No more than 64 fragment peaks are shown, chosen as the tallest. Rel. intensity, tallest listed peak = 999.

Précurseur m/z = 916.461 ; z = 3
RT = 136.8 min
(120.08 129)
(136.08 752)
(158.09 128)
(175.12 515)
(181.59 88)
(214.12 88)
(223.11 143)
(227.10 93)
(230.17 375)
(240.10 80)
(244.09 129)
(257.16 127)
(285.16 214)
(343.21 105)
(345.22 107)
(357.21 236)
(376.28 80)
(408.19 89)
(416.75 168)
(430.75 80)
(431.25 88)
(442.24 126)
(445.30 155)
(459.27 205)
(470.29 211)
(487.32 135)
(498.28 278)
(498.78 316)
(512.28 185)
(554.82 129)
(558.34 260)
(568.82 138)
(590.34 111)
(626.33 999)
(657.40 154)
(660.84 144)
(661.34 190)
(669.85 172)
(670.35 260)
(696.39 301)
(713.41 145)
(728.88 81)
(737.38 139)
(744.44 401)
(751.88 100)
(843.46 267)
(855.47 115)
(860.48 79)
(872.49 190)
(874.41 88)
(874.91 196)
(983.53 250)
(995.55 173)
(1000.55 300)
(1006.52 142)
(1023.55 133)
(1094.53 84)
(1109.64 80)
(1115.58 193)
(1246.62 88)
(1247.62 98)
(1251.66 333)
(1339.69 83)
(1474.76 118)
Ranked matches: {"(+229.16)-TRPEFYLN(+0.98)SYMDQQSVVNAVR": "confident"}
PTMs: a TMT 6/10/11-plex tag on the N-terminus and deamidation on N8
Chemical formula: C118[13C]4H188N31[15N]O38S
Explained intensity: 78%
Backbone bonds with an ion: 17 of 20
Observed mass: 2746.361 Da
Residues the ladder does not order: T1-R2, P3-E4, A19-V20
Peak assignments: imm F 120.08; imm Y 136.08; y1-NH3 158.09; y1 175.12; int. VN 214.12; int. PE 227.10; whole tag 230.17; int. DQ 244.09; y2-NH3 257.16; int. VNA 285.16; y3 345.22; b4(2+) 357.21; b5(2+) 430.75; b5(2+) isotope 431.25; y4-NH3 442.24; y4 459.27; b2-NH3 470.29; b2 487.32; b6(2+) 512.28; y5 558.34; b7(2+) 568.82; b8(2+) 626.33; y6 657.40; b9-H2O(2+) 660.84; b9-H2O(2+) isotope 661.34; b9(2+) 669.85; b9(2+) isotope 670.35; b4-NH3 696.39; b4 713.41; y7 744.44; b5-NH3 843.46; y8-NH3 855.47; b5 860.48; y8 872.49; b12(2+) 874.41; y9-NH3 983.53; a6 995.55; y9 1000.55; b6-NH3 1006.52; b6 1023.55; y10 1115.58; y11 1246.62; y11 isotope 1247.62; b8 1251.66

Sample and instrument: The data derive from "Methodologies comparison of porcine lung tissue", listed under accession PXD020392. The sample under study is from Sus scrofa domesticus. Experimental condition: material: lung tissue; tmt mix: control and hydrogen sulfide inhalation lung samples; fraction: fraction 4. Cleaved with trypsin. Fragmentation was carried out by HCD, with Orbitrap Fusion Lumos as the instrument.